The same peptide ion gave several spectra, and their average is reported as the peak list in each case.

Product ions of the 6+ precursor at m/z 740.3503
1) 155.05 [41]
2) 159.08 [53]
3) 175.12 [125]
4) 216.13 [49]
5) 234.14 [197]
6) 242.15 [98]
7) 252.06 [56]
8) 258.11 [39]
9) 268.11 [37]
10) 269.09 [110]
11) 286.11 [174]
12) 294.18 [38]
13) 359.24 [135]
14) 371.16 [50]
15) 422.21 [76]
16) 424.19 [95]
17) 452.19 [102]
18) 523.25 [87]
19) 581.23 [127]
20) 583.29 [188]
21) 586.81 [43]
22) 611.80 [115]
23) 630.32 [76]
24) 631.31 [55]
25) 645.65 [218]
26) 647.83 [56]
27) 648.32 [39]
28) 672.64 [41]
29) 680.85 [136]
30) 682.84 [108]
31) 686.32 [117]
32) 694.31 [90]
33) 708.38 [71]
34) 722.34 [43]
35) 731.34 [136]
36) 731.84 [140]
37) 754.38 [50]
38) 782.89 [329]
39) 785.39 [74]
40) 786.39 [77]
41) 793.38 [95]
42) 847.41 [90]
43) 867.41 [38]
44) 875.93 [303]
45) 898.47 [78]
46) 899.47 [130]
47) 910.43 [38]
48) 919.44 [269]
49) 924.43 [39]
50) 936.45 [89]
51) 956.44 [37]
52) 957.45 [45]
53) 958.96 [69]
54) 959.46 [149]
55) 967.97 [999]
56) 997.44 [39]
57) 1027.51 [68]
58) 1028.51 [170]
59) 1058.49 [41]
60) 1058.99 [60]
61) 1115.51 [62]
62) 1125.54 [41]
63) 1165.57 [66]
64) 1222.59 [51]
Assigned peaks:
175.12  y1
359.24  y3
586.81  y11²⁺
630.32  y12²⁺
680.85  y13²⁺
754.38  y14²⁺
782.89  y15²⁺
847.41  y16²⁺
875.93  y17²⁺
919.44  y18²⁺
967.97  y19²⁺
645.65  y19³⁺
867.41  y17-NH3²⁺
910.43  y18-H2O²⁺
958.96  y19-H2O²⁺
959.46  y19-NH3²⁺
286.11  NNG internal
371.16  PSGE internal
Putative IDs: {"N[Deamidated]TDFFGLVDGLNFAVQYQGKN[Deamidated]GN[Deamidated]PSGEGFTSGVTNNGRDALR": 0.35, "N[Deamidated]TDFFGLVDGLN[Deamidated]FAVQYQGKN[Deamidated]GNPSGEGFTSGVTNNGRDALR": 0.25, "NTDFFGLVDGLN[Deamidated]FAVQYQGKN[Deamidated]GN[Deamidated]PSGEGFTSGVTNNGRDALR": 0.20, "N[Deamidated]TDFFGLVDGLN[Deamidated]FAVQYQGKNGN[Deamidated]PSGEGFTSGVTNNGRDALR": 0.05}
From protein: Outer membrane porin C (ompC, P06996)
Location: 154-195
Organism: Escherichia coli

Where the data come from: The material is from Escherichia coli. Fragmented by HCD.